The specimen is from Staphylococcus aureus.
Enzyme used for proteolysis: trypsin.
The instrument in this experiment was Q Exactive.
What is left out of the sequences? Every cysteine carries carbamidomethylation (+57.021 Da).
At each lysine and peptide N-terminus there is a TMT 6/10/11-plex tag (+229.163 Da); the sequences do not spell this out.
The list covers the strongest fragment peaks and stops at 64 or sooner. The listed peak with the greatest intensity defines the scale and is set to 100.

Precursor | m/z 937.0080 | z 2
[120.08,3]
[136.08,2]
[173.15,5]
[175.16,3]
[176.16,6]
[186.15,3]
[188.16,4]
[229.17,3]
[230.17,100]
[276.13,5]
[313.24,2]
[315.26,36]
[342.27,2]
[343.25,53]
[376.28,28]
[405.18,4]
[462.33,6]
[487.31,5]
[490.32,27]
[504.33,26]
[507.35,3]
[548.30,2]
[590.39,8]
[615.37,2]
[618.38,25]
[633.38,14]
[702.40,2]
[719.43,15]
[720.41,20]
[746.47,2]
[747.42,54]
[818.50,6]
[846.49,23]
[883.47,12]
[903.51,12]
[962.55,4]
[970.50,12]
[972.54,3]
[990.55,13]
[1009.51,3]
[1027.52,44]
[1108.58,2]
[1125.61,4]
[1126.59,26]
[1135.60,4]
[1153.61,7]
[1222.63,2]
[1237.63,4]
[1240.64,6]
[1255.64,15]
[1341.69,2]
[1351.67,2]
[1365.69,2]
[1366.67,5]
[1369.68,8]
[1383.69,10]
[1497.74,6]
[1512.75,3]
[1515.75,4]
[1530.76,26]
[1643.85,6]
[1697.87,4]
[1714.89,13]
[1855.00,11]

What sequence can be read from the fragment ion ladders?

The 2+ precursor at m/z 937.0080 corresponds to a neutral mass of 1872.001 Da.

Take water plus a proton (19.018) as the start and read the y series from the C-terminus:
y1 376.28: +357.26 = K(+229.16)
y2 504.33: +128.05 = Q
y3 633.38: +129.05 = E
y4 720.41: +87.03 = S
y5 883.47: +163.06 = Y
y6 970.50: +87.03 = S
y7 1027.52: +57.02 = G
y8 1126.59: +99.07 = V
y9 1255.64: +129.05 = E
y10 1383.69: +128.05 = Q
y11 1530.76: +147.07 = F
Gap from the last y ion to MH+: 342.25 = L/I with the terminal +229.16

b fragments, read from the N-terminus, starting with one proton (1.007):
b1 343.25: +342.24 = L/I with the terminal +229.16
b2 490.32: +147.07 = F
b3 618.38: +128.06 = Q
b4 747.42: +129.04 = E
b5 846.49: +99.07 = V
b6 903.51: +57.02 = G
b7 990.55: +87.04 = S
b8 1153.61: +163.06 = Y
b9 1240.64: +87.03 = S
b10 1369.68: +129.04 = E
b11 1497.74: +128.06 = Q
Whole peptide (MH+, less water) minus the last b ion: 357.26 = K(+229.16)

The match is IFQEVGSYSEQK (calculated mass 1872.003 Da). Caveat: nothing in these steps tells L from I.

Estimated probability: 0.99
Peak labels: {"376.28": "y1", "504.33": "y2", "633.38": "y3", "720.41": "y4", "883.47": "y5", "970.50": "y6", "1027.52": "y7", "1126.59": "y8", "1255.64": "y9", "1383.69": "y10", "1530.76": "y11", "343.25": "b1", "490.32": "b2", "618.38": "b3", "747.42": "b4", "846.49": "b5", "903.51": "b6", "990.55": "b7", "1153.61": "b8", "1240.64": "b9", "1369.68": "b10", "1497.74": "b11", "487.31": "y2-NH3", "615.37": "y3-H2O", "702.40": "y4-H2O", "1009.51": "y7-H2O", "1108.58": "y8-H2O", "1237.63": "y9-H2O", "1365.69": "y10-H2O", "1366.67": "y10-NH3", "1512.75": "y11-H2O", "972.54": "b7-H2O", "1135.60": "b8-H2O", "1222.63": "b9-H2O", "1351.67": "b10-H2O", "315.26": "a1", "462.33": "a2", "590.39": "a3", "719.43": "a4", "818.50": "a5", "962.55": "a7", "1125.61": "a8", "1341.69": "a10", "276.13": "internal-FQ", "405.18": "internal-FQE", "120.08": "imm F", "136.08": "imm Y", "230.17": "whole tag"}